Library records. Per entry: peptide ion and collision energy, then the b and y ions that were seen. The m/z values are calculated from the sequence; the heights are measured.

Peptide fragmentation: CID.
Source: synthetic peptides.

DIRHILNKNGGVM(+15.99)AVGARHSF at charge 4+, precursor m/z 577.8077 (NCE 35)
166.086	2	y1
193.113	1	b3^2
206.443	1	y5^3
212.459	1	b5^3
225.450	1	y6^3
229.118	5	b2
250.154	1	b6^3
253.118	9	y2
258.473	1	y7^3
273.643	1	y4^2
282.152	1	y8^3
288.168	1	b7^3
309.161	1	y5^2
318.185	6	b5^2
331.164	1	y9^3
337.672	6	y6^2
364.187	1	y10^3
374.727	9	b6^2
383.194	1	y11^3
385.219	5	b3
387.206	8	y7^2
387.888	3	b10^3
390.177	3	y3
402.201	1	y12^3
422.725	4	y8^2
431.748	9	b7^2
439.918	2	b12^3
440.216	3	y13^3
482.914	16	y14^3
495.796	24	b8^2
496.243	24	y9^2
512.609	27	b14^3
520.928	27	y15^3
522.278	21	b4
546.278	27	y4
564.638	14	b16^3
581.328	1	b10^2
588.318	2	b17^3
596.318	6	y17^3
602.798	15	y12^2
617.315	14	y5
635.362	21	b5
640.351	16	b18^3
642.004	8	y18^3
659.373	42	b12^2
659.820	42	y13^2
674.337	100	y6
686.038	37	b19^3
694.038	29	y19^3
715.048	29	b20^3
723.867	9	y14^2
731.732	6	y20^3
732.891	11	b13^2
748.446	18	b6
768.409	49	b14^2
773.405	22	y7
780.889	22	y15^2
817.943	5	b15^2
837.431	5	y16^2
844.442	14	y8
846.454	5	b16^2
862.489	10	b7
881.973	1	b17^2
962.502	1	y18^2
990.584	3	b8
991.478	3	y9
1028.553	1	b19^2
1040.553	1	y19^2
1072.069	1	b20^2
1090.546	1	y10
1104.627	1	b9
1147.568	1	y11
1161.649	1	b10
1204.589	1	y12
1318.632	1	y13

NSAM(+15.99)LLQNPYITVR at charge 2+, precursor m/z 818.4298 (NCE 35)
273.119	2	b3
274.187	5	y2
375.235	63	y3
420.155	8	b4
488.319	18	y4
533.239	13	b5
552.314	1	y9^2
608.856	1	y10^2
646.323	29	b6
651.382	5	y5
682.374	16	y11^2
748.435	100	y6
761.408	2	y13^2
774.381	30	b7
862.478	98	y7
888.424	32	b8
985.477	3	b9
990.537	98	y8
1103.621	48	y9
1148.541	9	b10
1216.705	20	y10
1261.625	46	b11
1362.672	5	b12
1363.740	12	y11
1434.777	1	y12
1461.741	10	b13
1521.809	1	y13

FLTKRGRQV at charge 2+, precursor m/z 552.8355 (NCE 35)
230.137	6	y4^2
246.145	2	y2
261.160	15	b2
308.188	2	y5^2
323.705	1	b5^2
352.216	1	b6^2
362.207	8	b3
372.235	10	y6^2
402.246	4	y3
422.759	19	y7^2
430.267	100	b7^2
459.267	34	y4
479.301	5	y8^2
615.369	4	y5
646.404	13	b5
703.425	2	b6
743.464	1	y6
844.511	3	y7
859.526	8	b7
957.595	1	y8

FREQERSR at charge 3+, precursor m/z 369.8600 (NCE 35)
131.579	1	y2^2
152.592	1	b2^2
175.119	31	y1
209.630	52	y3^2
217.113	4	b3^2
262.151	37	y2
274.151	16	y4^2
281.143	8	b4^2
304.177	24	b2
338.180	99	y5^2
345.664	6	b5^2
402.702	100	y6^2
418.252	14	y3
423.714	30	b6^2
433.219	62	b3
467.230	31	b7^2
547.295	1	y4
561.278	12	b4
675.353	1	y5
690.321	18	b5
804.396	2	y6

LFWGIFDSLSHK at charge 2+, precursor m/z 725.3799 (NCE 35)
261.160	8	b2
284.172	3	y2
371.204	7	y3
417.211	2	y7^2
447.239	7	b3
473.753	4	y8^2
484.288	6	y4
502.264	5	y9^2
504.261	19	b4
571.320	16	y5
595.304	100	y10^2
617.345	16	b5
652.327	4	b11^2
668.838	22	y11^2
686.347	21	y6
764.413	6	b6
833.415	60	y7
879.440	7	b7
946.499	16	y8
966.472	4	b8
1003.521	52	y9
1079.556	4	b9
1166.588	1	b10
1189.600	29	y10
1303.647	4	b11
1336.668	1	y11

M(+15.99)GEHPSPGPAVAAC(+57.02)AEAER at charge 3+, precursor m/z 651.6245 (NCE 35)
188.103	1	y3^2
205.064	1	b2
236.086	1	b4^2
288.143	1	y5^2
304.162	6	y2
328.129	1	b6^2
334.107	1	b3
368.158	7	y6^2
375.199	16	y3
403.677	6	y7^2
405.166	1	b8^2
439.195	8	y8^2
453.692	2	b9^2
471.166	2	b4
489.211	22	b10^2
504.241	21	y4
538.745	49	b11^2
568.218	1	b5
572.774	4	y11^2
574.264	100	b12^2
575.278	38	y5
601.285	6	y12^2
609.782	51	b13^2
655.250	1	b6
689.798	30	b14^2
725.316	34	b15^2
735.309	48	y6
741.854	3	y15^2
806.346	45	y7
809.325	4	b8
810.383	1	y16^2
877.383	36	y8
903.415	1	y18^2
906.377	1	b9
976.452	6	y9
977.415	9	b10
1047.489	1	y10
1076.483	8	b11
1147.520	3	b12
1218.557	2	b13

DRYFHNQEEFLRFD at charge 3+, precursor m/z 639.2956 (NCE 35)
218.103	1	b3^2
219.111	1	y3^2
272.135	4	b2
281.113	5	y2
349.187	5	y5^2
360.167	28	b5^2
417.188	53	b6^2
435.199	7	b3
437.214	30	y3
478.230	6	y7^2
481.217	60	b7^2
542.259	9	y8^2
545.739	100	b8^2
550.298	51	y4
582.267	47	b4
599.280	19	y9^2
610.260	69	b9^2
667.810	14	y10^2
683.794	25	b10^2
697.367	50	y5
719.326	55	b5
740.336	12	b11^2
741.344	6	y11^2
818.387	14	b12^2
822.876	10	y12^2
826.409	46	y6
833.369	18	b6
891.921	6	b13^2
955.452	42	y7
961.427	3	b7
1083.510	10	y8
1090.470	1	b8
1197.553	9	y9